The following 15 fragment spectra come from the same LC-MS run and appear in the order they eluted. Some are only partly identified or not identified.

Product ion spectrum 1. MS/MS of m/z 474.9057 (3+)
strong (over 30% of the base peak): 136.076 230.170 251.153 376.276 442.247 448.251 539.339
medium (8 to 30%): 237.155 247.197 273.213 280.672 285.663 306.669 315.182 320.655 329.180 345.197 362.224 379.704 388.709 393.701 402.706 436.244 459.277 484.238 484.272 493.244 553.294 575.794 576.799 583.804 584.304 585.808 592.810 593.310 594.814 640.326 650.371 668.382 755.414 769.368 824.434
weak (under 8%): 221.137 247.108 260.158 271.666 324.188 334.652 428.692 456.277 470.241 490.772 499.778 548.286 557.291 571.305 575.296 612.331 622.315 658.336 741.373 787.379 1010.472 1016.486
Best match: (+229.16)-DRS(+79.97)SEYK(+229.16) [fairly confident]
Stretches of unproven order: none
Identified fragments: 376.276 (y1); 539.339 (y2); 668.382 (y3); 755.414 (y4); 345.197 (b1); 251.153 (b2^2); 334.652 (b3^2); 650.371 (y3-H2O); 824.434 (y5-H3PO4); 490.772 (y6-H3PO4^2); 484.272 (b2-NH3); 285.663 (b3-H3PO4^2); 329.180 (b4-H3PO4^2); 393.701 (b5-H3PO4^2); 442.247 (prec-H3PO4^3); 136.076 (imm. Y); 230.170 (intact tag)

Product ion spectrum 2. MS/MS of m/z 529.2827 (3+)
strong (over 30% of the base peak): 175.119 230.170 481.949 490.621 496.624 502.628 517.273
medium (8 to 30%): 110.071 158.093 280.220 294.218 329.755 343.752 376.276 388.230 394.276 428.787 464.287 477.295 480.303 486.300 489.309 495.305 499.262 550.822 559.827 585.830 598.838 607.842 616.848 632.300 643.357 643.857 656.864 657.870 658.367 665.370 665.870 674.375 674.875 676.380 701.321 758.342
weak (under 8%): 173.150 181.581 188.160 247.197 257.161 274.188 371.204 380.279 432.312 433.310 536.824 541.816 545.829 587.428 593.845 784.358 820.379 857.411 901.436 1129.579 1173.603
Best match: (+229.16)-K(+229.16)VTS(+79.97)DENVR [confident]
Stretches of unproven order: none
Identified fragments: 175.119 (y1); 274.188 (y2); 388.230 (y3); 517.273 (y4); 632.300 (y5); 587.428 (b1); 294.218 (b1^2); 343.752 (b2^2); 394.276 (b3^2); 158.093 (y1-NH3); 257.161 (y2-NH3); 371.204 (y3-NH3); 499.262 (y4-H2O); 701.321 (y6-H3PO4); 901.436 (y8-H3PO4); 428.787 (b4-H3PO4^2); 486.300 (b5-H3PO4^2); 550.822 (b6-H3PO4^2); 607.842 (b7-H3PO4^2); 496.624 (prec-H3PO4^3); 230.170 (intact tag)

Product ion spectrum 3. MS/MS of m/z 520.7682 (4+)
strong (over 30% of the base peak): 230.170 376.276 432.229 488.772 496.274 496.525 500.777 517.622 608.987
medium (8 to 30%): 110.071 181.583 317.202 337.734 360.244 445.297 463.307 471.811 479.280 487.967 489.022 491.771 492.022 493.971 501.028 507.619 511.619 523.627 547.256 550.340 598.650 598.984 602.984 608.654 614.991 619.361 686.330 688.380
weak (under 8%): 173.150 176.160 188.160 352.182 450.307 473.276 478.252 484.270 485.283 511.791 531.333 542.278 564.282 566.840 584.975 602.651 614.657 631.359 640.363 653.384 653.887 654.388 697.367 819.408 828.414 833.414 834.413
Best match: (+229.16)-SDDRESK(+229.16)SS(+79.97)SSK(+229.16) [leaning]; alternatively (+229.16)-SDDRESK(+229.16)S(+79.97)SSSK(+229.16) [doubtful]; alternatively (+229.16)-SDDRES(+79.97)K(+229.16)SSSSK(+229.16) [doubtful]
Identified fragments, taking the likeliest candidate: 376.276 (y1); 463.307 (y2); 550.340 (y3); 317.202 (b1); 432.229 (b2); 547.256 (b3); 352.182 (b4^2); 445.297 (y2-H2O); 619.361 (y4-H3PO4); 640.363 (y8-H3PO4^2); 686.330 (b4-NH3); 496.274 (prec-H3PO4^4); 230.170 (intact tag); 496.525 (prec-H3PO4^4 iso1)

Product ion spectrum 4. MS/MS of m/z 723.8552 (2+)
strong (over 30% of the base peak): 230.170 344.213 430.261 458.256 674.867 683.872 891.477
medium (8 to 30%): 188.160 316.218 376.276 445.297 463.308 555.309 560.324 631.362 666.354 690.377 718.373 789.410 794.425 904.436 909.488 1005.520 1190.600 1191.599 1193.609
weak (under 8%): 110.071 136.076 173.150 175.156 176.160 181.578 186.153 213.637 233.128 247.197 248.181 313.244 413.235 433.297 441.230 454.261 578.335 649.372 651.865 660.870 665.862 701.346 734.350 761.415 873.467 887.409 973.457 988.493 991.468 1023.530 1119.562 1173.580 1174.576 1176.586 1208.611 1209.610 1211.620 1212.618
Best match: (+229.16)-NNPYADS(+79.97)K(+229.16) [confident]
Stretches of unproven order: none
Identified fragments: 376.276 (y1); 344.213 (b1); 458.256 (b2); 555.309 (b3); 718.373 (b4); 789.410 (b5); 904.436 (b6); 445.297 (y2-H3PO4); 560.324 (y3-H3PO4); 631.362 (y4-H3PO4); 794.425 (y5-H3PO4); 891.477 (y6-H3PO4); 1005.520 (y7-H3PO4); 441.230 (b2-NH3); 701.346 (b4-NH3); 887.409 (b6-NH3); 973.457 (b7-H3PO4); 316.218 (a1); 430.261 (a2); 690.377 (a4); 761.415 (a5); 674.867 (prec-H3PO4^2); 136.076 (imm. Y); 230.170 (intact tag)

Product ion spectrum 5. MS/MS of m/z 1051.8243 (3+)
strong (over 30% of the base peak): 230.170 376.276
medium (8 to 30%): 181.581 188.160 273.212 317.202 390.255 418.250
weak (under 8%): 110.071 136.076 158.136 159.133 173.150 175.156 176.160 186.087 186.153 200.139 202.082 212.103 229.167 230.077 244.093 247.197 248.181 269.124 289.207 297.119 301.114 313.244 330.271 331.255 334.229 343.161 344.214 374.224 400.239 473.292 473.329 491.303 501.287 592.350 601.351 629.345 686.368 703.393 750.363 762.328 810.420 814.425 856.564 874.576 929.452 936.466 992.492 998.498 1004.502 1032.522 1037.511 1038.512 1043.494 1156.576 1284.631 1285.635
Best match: (+229.16)-STM(+15.99)QGQDNIQINSERATGS(+79.97)SMTDK(+229.16) [leaning]; alternatively (+229.16)-STM(+15.99)QGQDNIQINSERAT(+79.97)GSSMTDK(+229.16) [doubtful]
Identified fragments, taking the likeliest candidate: 376.276 (y1); 491.303 (y2); 592.350 (y3); 810.420 (y5); 317.202 (b1); 418.250 (b2); 750.363 (b5); 473.292 (y2-H2O); 936.466 (y7-H3PO4); 1037.511 (y8-H3PO4); 400.239 (b2-H2O); 501.287 (b3-CH4SO); 629.345 (b4-CH4SO); 686.368 (b5-CH4SO); 814.425 (b6-CH4SO); 929.452 (b7-CH4SO); 1043.494 (b8-CH4SO); 1156.576 (b9-CH4SO); 1284.631 (b10-CH4SO); 289.207 (a1); 390.255 (a2); 301.114 (GQD internal); 343.161 (DNI internal); 230.170 (intact tag); 1038.512 (y8-H3PO4 iso1); 1285.635 (b10-CH4SO iso1)

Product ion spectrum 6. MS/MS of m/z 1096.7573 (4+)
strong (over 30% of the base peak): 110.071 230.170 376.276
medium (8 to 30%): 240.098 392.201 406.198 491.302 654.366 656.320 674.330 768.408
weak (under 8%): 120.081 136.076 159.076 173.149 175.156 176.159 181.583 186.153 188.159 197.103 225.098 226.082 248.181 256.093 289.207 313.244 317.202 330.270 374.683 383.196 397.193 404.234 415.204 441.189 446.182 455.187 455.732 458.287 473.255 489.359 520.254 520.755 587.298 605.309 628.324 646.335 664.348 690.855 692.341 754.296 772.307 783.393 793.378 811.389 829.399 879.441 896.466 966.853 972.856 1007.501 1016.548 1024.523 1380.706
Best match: (+229.16)-SSS(+79.97)NSHVESNTFQNK(+229.16)EETEVNADSAEQQNYDK(+229.16) [leaning]; alternatively (+229.16)-SSSNS(+79.97)HVESNTFQNK(+229.16)EETEVNADSAEQQNYDK(+229.16) [doubtful]
Identified fragments, taking the likeliest candidate: 376.276 (y1); 491.302 (y2); 654.366 (y3); 768.408 (y4); 896.466 (y5); 1024.523 (y6); 656.320 (y9^2); 317.202 (b1); 404.234 (b2); 772.307 (b5); 455.187 (b6^2); 879.441 (y5-NH3); 1007.501 (y6-NH3); 473.255 (b3-H3PO4); 587.298 (b4-H3PO4); 674.330 (b5-H3PO4); 754.296 (b5-H2O); 811.389 (b6-H3PO4); 406.198 (b6-H3PO4^2); 446.182 (b6-H2O^2); 455.732 (b7-H3PO4^2); 520.254 (b8-H3PO4^2); 289.207 (a1); 159.076 (SA internal); 197.103 (SH-CO internal); 225.098 (SH internal); 110.071 (imm. H); 120.081 (imm. F); 136.076 (imm. Y); 230.170 (intact tag); 520.755 (b8-H3PO4^2 iso1)

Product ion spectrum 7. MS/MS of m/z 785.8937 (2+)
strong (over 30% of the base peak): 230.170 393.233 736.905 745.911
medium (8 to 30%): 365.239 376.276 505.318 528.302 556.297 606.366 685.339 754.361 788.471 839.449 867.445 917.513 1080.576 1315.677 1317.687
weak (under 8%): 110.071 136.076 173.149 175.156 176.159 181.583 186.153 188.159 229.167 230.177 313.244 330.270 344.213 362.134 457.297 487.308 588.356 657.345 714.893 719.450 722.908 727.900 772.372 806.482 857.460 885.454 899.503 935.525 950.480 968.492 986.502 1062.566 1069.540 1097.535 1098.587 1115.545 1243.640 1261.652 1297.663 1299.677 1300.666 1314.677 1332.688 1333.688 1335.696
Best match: (+229.16)-YYES(+79.97)ITEK(+229.16) [fairly confident]
Stretches of unproven order: none
Identified fragments: 376.276 (y1); 505.318 (y2); 606.366 (y3); 719.450 (y4); 393.233 (b1); 556.297 (b2); 685.339 (b3); 487.308 (y2-H2O); 588.356 (y3-H2O); 788.471 (y5-H3PO4); 917.513 (y6-H3PO4); 1080.576 (y7-H3PO4); 754.361 (b4-H3PO4); 867.445 (b5-H3PO4); 968.492 (b6-H3PO4); 1097.535 (b7-H3PO4); 365.239 (a1); 528.302 (a2); 657.345 (a3); 736.905 (prec-H3PO4^2); 136.076 (imm. Y); 230.170 (intact tag)

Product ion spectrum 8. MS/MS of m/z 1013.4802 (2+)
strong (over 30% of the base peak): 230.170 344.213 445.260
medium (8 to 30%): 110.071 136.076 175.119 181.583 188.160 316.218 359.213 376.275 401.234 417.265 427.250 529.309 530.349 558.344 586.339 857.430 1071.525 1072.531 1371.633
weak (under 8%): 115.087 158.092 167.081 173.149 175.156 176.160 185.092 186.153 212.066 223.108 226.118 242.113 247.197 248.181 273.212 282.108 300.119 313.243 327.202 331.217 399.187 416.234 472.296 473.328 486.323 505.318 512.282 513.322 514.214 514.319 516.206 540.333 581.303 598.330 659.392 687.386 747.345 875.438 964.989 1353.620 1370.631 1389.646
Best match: (+229.16)-NTIPSDVDC(+57.02)VS(+79.97)PSGIR [confident]
Stretches of unproven order: P4-S11, P12-I15
Identified fragments: 175.119 (y1); 529.309 (y5); 344.213 (b1); 445.260 (b2); 558.344 (b3); 158.092 (y1-NH3); 512.282 (y5-NH3); 598.330 (y6-H3PO4); 857.430 (y8-H3PO4); 1071.525 (y10-H3PO4); 1370.631 (y13-H3PO4); 427.250 (b2-H2O); 540.333 (b3-H2O); 316.218 (a1); 417.265 (a2); 530.349 (a3); 242.113 (PSG internal); 282.108 (PSD-H2O internal); 300.119 (PSD internal); 399.187 (PSDV internal); 514.214 (PSDVD internal); 230.170 (intact tag); 1072.531 (y10-H3PO4 iso1)

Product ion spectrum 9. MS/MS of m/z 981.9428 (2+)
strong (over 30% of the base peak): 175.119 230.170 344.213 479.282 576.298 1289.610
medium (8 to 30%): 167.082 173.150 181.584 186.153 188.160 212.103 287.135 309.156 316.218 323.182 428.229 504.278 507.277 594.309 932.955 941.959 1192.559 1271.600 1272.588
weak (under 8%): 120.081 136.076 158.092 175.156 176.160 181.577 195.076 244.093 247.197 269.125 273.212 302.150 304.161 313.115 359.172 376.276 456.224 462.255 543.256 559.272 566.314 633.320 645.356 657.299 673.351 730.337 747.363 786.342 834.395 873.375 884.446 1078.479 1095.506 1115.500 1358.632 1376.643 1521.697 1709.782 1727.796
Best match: (+229.16)-NYS(+79.97)PPNFSNESIER [confident]
Stretches of unproven order: N6-F7, S11-I12
Identified fragments: 175.119 (y1); 304.161 (y2); 504.278 (y4); 633.320 (y5); 747.363 (y6); 834.395 (y7); 1095.506 (y9); 1192.559 (y10); 1289.610 (y11); 344.213 (b1); 507.277 (b2); 158.092 (y1-NH3); 287.135 (y2-NH3); 730.337 (y6-NH3); 1078.479 (y9-NH3); 1271.600 (y11-H2O); 1272.588 (y11-NH3); 1358.632 (y12-H3PO4); 1521.697 (y13-H3PO4); 576.298 (b3-H3PO4); 673.351 (b4-H3PO4); 884.446 (b6-H3PO4); 316.218 (a1); 479.282 (a2); 932.955 (prec-H3PO4^2); 212.103 (PN internal); 244.093 (NE internal); 309.156 (PPN internal); 359.172 (PNF internal); 456.224 (PPNF internal); 543.256 (PPNFS internal); 657.299 (PPNFSN internal); 120.081 (imm. F); 136.076 (imm. Y); 230.170 (intact tag)

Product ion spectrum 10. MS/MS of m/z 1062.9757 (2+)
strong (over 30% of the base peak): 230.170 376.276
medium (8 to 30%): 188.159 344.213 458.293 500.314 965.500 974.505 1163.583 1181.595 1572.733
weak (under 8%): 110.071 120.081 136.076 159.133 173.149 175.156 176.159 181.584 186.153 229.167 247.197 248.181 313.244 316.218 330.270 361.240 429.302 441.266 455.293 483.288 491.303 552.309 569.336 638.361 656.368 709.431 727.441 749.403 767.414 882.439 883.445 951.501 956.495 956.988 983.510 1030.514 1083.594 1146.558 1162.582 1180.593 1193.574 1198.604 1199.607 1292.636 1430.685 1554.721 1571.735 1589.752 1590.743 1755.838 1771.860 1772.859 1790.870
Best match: (+229.16)-NRS(+79.97)SVY(+79.97)FDEFDK(+229.16) [leaning]; alternatively (+229.16)-NRSS(+79.97)VY(+79.97)FDEFDK(+229.16) [doubtful]
Identified fragments, taking the likeliest candidate: 376.276 (y1); 491.303 (y2); 767.414 (y4); 882.439 (y5); 344.213 (b1); 500.314 (b2); 749.403 (y4-H2O); 483.288 (b2-NH3); 569.336 (b3-H3PO4); 656.368 (b4-H3PO4); 316.218 (a1); 120.081 (imm. F); 136.076 (imm. Y); 230.170 (intact tag)

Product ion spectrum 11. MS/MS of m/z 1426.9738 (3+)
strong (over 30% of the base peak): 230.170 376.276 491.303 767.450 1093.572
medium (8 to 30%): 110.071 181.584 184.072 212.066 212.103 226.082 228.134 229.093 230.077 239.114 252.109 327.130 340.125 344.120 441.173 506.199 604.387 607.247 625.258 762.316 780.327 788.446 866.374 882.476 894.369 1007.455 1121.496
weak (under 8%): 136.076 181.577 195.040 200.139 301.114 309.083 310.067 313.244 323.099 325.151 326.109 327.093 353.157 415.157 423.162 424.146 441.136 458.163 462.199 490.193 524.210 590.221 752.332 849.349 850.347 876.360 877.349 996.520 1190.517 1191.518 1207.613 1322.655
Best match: (+42.01)-S(+79.97)NNTTTHNINSINNVNNNDNINNDALNNPNDYLDK(+229.16) [fairly confident]
Stretches of unproven order: S1-N27
Identified fragments: 376.276 (y1); 491.303 (y2); 604.387 (y3); 767.450 (y4); 882.476 (y5); 996.520 (y6); 1093.572 (y7); 1207.613 (y8); 226.082 (b2-H3PO4); 340.125 (b3-H3PO4); 441.173 (b4-H3PO4); 780.327 (b7-H3PO4); 894.369 (b8-H3PO4); 1007.455 (b9-H3PO4); 1121.496 (b10-H3PO4); 200.139 (NI-CO internal); 212.103 (NP internal); 228.134 (NI internal); 229.093 (NN internal); 230.077 (ND internal); 239.114 (TH internal); 252.109 (HN internal); 301.114 (NDA internal); 327.130 (PND internal); 344.120 (NND internal); 353.157 (THN internal); 415.157 (NNDA internal); 458.163 (NNND internal); 490.193 (PNDY internal); 110.071 (imm. H); 136.076 (imm. Y); 230.170 (intact tag)

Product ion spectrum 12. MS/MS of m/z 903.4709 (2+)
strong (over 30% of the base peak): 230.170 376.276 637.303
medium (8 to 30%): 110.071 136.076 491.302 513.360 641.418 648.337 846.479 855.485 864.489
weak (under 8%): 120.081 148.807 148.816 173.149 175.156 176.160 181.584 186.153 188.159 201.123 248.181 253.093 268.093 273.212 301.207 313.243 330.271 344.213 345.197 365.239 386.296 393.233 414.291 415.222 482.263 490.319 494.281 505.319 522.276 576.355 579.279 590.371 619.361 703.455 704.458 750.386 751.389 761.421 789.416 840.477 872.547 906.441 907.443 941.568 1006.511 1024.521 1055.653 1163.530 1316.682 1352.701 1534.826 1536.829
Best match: (+229.16)-YEDISS(+79.97)VIVDK(+229.16) [tentative]; alternatively (+229.16)-YEDIS(+79.97)SVIVDK(+229.16) [tentative]
Identified fragments, taking the likeliest candidate: 376.276 (y1); 491.302 (y2); 590.371 (y3); 703.455 (y4); 393.233 (b1); 522.276 (b2); 637.303 (b3); 750.386 (b4); 906.441 (b6-H3PO4); 365.239 (a1); 494.281 (a2); 136.076 (imm. Y); 230.170 (intact tag)

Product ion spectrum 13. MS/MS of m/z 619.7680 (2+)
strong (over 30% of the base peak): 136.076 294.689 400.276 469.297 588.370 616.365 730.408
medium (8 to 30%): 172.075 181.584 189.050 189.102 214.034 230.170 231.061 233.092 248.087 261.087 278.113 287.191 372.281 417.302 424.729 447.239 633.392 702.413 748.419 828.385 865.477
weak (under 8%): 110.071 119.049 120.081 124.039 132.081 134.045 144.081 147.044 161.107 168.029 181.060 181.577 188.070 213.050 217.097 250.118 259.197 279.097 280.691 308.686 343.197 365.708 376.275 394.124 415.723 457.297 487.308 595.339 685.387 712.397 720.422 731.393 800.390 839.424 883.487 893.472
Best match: (+229.16)-GLS(+79.97)FNYND [confident]
Stretches of unproven order: S3-N5
Identified fragments: 134.045 (y1); 248.087 (y2); 287.191 (b1); 400.276 (b2); 828.385 (b5); 231.061 (y2-NH3); 394.124 (y3-NH3); 469.297 (b3-H3PO4); 616.365 (b4-H3PO4); 730.408 (b5-H3PO4); 893.472 (b6-H3PO4); 259.197 (a1); 372.281 (a2); 800.390 (a5); 250.118 (NY-CO internal); 278.113 (NY internal); 120.081 (imm. F); 136.076 (imm. Y); 230.170 (intact tag)

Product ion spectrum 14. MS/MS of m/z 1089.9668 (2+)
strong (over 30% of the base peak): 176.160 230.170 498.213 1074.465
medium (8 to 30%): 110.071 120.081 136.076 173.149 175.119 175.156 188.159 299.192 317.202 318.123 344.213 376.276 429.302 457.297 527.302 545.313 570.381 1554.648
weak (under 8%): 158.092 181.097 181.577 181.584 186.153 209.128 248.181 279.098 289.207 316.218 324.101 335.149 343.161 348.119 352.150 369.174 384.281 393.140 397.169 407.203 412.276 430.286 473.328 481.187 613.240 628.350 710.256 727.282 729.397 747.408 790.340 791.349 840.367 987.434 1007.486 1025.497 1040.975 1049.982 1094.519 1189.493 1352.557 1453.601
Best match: (+229.16)-SLDT(+79.97)TYDSFLNDYC(+57.02)R [tentative]; alternatively (+229.16)-S(+79.97)LDTTYDSFLNDYC(+57.02)R [tentative]
Identified fragments, taking the likeliest candidate: 175.119 (y1); 335.149 (y2); 498.213 (y3); 613.240 (y4); 727.282 (y5); 840.367 (y6); 987.434 (y7); 1074.465 (y8); 1189.493 (y9); 1352.557 (y10); 1453.601 (y11); 317.202 (b1); 430.286 (b2); 545.313 (b3); 158.092 (y1-NH3); 318.123 (y2-NH3); 481.187 (y3-NH3); 710.256 (y5-NH3); 412.276 (b2-H2O); 527.302 (b3-H2O); 628.350 (b4-H3PO4); 729.397 (b5-H3PO4); 1007.486 (b7-H3PO4); 1094.519 (b8-H3PO4); 289.207 (a1); 1040.975 (prec-H3PO4^2); 279.098 (YD internal); 324.101 (YC(+57.02) internal); 343.161 (LND internal); 393.140 (NDY internal); 120.081 (imm. F); 136.076 (imm. Y); 230.170 (intact tag)

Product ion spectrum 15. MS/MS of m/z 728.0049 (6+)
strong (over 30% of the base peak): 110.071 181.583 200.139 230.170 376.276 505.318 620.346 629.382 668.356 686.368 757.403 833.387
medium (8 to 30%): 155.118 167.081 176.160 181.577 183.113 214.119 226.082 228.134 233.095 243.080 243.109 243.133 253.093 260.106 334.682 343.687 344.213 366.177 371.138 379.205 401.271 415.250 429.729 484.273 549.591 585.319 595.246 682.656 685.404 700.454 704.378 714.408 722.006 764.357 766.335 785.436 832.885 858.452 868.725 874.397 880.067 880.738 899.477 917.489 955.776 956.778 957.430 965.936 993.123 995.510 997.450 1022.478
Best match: (+229.16)-NAS(+79.97)TTVNIEMQNIDNIDHIHEHSC(+57.02)EGVHTHDEK(+229.16) [fairly confident]
Stretches of unproven order: S3-N7, I8-Q11, N12-I13, D14-H18, H20-E21, S23-V27
Identified fragments: 376.276 (y1); 505.318 (y2); 620.346 (y3); 757.403 (y4); 379.205 (y4^2); 858.452 (y5); 429.729 (y5^2); 995.510 (y6); 764.357 (y11^2); 832.885 (y12^2); 965.936 (y14^2); 1022.478 (y15^2); 880.067 (y20^3); 955.776 (y22^3); 344.213 (b1); 415.250 (b2); 997.450 (b7); 957.430 (y14-NH3^2); 484.273 (b3-H3PO4); 585.319 (b4-H3PO4); 686.368 (b5-H3PO4); 766.335 (b5-H2O); 785.436 (b6-H3PO4); 899.477 (b7-H3PO4); 200.139 (NI-CO internal); 214.119 (VN internal); 228.134 (NI internal); 243.109 (QN internal); 243.133 (IE internal); 253.093 (DH internal); 260.106 (MQ internal); 366.177 (IDH internal); 110.071 (imm. H); 230.170 (intact tag); 833.387 (y12^2 iso1)

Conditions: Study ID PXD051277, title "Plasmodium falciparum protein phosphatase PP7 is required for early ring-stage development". The specimen is from Plasmodium falciparum 3D7. Conditions of this sample: strain: 3D7 DiCre PP7-HA:loxP; material: schizonts (saponin-lysed parasite pellet); medium: RPMI 1640 with Albumax II in human erythrocytes; extract: SMOAC phosphopeptide enrichment, basic reversed-phase fractionation; tmt channels: vehicle (DMSO) vs rapamycin-induced PP7 disruption, 5 each; fraction: fraction 4. enzyme=trypsin. MS2 spectra: HCD, acquired on Orbitrap Eclipse.